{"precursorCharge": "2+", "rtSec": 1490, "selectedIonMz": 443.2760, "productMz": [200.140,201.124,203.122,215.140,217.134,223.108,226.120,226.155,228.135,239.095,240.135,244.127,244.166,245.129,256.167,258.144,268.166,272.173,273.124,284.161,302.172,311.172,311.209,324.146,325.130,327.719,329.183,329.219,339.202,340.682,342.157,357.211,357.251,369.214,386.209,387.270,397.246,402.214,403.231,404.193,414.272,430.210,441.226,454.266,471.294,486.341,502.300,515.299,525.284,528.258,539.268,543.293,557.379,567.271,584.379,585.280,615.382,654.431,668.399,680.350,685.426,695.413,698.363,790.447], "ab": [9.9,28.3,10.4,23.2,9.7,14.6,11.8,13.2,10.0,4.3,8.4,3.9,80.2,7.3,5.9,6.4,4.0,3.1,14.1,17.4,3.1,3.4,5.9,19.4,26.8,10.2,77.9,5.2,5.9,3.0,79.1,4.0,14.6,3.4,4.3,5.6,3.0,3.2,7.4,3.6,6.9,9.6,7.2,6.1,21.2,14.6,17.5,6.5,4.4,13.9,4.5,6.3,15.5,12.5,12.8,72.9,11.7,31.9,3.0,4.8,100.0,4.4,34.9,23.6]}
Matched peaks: y2 244.166; y3 357.251; y4 471.294; y5 584.379; y6 685.426; b2 201.124; b3 302.172; y2-18 226.155; y4-17 454.266; y6-17 668.399; b3-18 284.161; b4-18 397.246; int. TIN-18 311.172; int. TIN 329.183
Proposed peptide: TVTINLPK, 0.90 / TVTLNLPK, 0.05
The sequence fits with Ile and with Leu.
Modified residues: none
Chemical formula: C40H72N10O12
Bond coverage: 5 of 7
Observed mass: 884.537 Da

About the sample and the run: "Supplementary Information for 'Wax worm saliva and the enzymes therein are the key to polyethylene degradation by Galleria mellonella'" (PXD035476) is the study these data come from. Taxonomy: Galleria mellonella. Recorded for this sample: material: saliva; time: larva; medium: beeswax. The proteins had been digested by trypsin. Instrument: Q Exactive HF.